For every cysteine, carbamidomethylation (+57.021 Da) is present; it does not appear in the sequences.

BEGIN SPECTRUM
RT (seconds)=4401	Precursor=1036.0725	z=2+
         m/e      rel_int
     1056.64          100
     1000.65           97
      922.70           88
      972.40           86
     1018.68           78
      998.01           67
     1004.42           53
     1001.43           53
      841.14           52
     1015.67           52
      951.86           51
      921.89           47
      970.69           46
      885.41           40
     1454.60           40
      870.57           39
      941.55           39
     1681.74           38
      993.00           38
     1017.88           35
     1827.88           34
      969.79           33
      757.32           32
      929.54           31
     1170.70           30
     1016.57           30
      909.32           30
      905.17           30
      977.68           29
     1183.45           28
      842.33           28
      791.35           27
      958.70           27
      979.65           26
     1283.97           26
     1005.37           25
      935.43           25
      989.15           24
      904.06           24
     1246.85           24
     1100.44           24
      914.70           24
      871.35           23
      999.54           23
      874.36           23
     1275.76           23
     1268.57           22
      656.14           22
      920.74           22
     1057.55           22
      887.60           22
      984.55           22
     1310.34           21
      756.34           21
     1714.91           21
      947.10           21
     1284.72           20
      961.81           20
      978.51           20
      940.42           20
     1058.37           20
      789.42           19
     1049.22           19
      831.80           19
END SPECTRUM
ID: GGLYPETALVSVNAQDVLPK
Confidence in the match: strong, 90%
Modified residues: none
Calculated mass: 2070.0997 Da
Share of listed intensity explained: 13%
Backbone bonds with an ion: 6 of 19
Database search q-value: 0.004
Order not fixed by the main ion series: G1-L3, P5-E6, T7-A8, L9-V17, P19-K20
Explained peaks: b8 = 789.42, y16++ = 841.14, a9 = 874.36, y17++ = 922.70, b13-NH3 = 1284.72, y14 = 1454.60, b17 = 1714.91, b18 = 1827.88

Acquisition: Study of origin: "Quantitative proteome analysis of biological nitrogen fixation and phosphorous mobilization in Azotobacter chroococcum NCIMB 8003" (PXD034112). Proteolysis was carried out with trypsin. How were the spectra acquired? On Orbitrap Fusion, using CID. Fragment masses are of low resolution, good to about 0.5 m/z.